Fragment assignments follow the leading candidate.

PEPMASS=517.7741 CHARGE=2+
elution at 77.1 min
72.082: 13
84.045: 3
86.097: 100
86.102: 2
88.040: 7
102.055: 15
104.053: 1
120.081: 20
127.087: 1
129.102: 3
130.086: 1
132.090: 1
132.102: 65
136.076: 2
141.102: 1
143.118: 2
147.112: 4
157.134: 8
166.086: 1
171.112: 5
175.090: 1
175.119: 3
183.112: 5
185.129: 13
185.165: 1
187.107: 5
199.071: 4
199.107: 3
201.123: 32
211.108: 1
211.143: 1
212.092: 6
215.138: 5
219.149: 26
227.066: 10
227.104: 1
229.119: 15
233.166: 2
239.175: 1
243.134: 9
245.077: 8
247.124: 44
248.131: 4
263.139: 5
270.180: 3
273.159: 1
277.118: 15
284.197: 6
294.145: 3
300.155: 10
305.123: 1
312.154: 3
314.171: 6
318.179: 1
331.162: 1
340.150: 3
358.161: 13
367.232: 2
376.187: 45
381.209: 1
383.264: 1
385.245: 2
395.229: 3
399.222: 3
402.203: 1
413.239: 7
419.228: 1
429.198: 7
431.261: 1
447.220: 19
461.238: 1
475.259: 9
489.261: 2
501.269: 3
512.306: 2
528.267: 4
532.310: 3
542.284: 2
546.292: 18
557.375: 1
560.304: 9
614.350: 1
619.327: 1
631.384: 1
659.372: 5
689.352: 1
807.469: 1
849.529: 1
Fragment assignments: 132.10 = y1+ | 247.12 = y2+ | 489.26 = y4+ | 560.30 = y5+ | 376.19 = b3+ | 475.26 = b4+ | 546.29 = b5+ | 659.37 = b6+ | 229.12 = y2-H2O+ | 358.16 = y3-H2O+ | 542.28 = y5-H2O+ | 219.15 = a2+ | 631.38 = a6+ | 143.12 = int(VA-CO) | 157.13 = int(AL-CO) | 171.11 = int(VA) | 185.13 = int(AL) | 215.14 = int(LE-CO) | 227.07 = int(ED-H2O) | 243.13 = int(LE) | 245.08 = int(ED) | 277.12 = int(FE) | 284.20 = int(VAL) | 300.16 = int(EVA) | 314.17 = int(ALE) | 413.24 = int(EVAL) | 429.20 = int(ALED) | 72.08 = imm. V | 84.05 = imm. E-H2O | 86.10 = imm. L/I | 88.04 = imm. D | 102.06 = imm. E | 120.08 = imm. F
ID: VFEVALEDI 95%
PTMs: none
Molecular formula: C48H75N9O16
Precursor mass error: +0.5 ppm
Share of listed intensity explained: 76%
Organism: Psylliodes chrysocephalus
Observed mass: 1033.534 Da
Order not fixed by the main ion series: V1-E3

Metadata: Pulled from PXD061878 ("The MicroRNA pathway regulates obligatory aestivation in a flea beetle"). The sample originates from Psylliodes chrysocephalus. Sample details: material: whole body, adult females (pool of 4). The proteins had been digested by trypsin. Instrument: Q Exactive; fragmentation: HCD.